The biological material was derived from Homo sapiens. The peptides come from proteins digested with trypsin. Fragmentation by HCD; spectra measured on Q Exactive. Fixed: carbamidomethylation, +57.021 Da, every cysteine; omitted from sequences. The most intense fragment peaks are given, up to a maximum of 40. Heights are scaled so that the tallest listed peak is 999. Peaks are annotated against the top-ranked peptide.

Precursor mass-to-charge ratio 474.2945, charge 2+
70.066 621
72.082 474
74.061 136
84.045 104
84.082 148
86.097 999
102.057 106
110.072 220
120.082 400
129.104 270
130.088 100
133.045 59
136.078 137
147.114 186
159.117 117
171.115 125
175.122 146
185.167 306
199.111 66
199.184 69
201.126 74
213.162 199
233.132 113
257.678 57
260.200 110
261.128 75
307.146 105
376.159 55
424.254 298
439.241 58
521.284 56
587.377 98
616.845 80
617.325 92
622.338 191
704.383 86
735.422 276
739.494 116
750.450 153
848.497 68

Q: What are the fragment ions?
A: 175.12 [y1], 521.28 [y4], 622.34 [y5], 735.42 [y6], 848.50 [y7], 213.16 [b2], 185.17 [a2], 72.08 [imm V], 74.06 [imm T], 84.05 [imm Q-NH3], 86.10 [imm L/I], 120.08 [imm F]

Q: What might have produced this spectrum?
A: VLLTQAFR - firm, 99%

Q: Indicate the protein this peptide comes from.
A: Glutaminase kidney isoform, mitochondrial (GLS, O94925), residues 209 to 216; number of other genes with the same peptide: 1.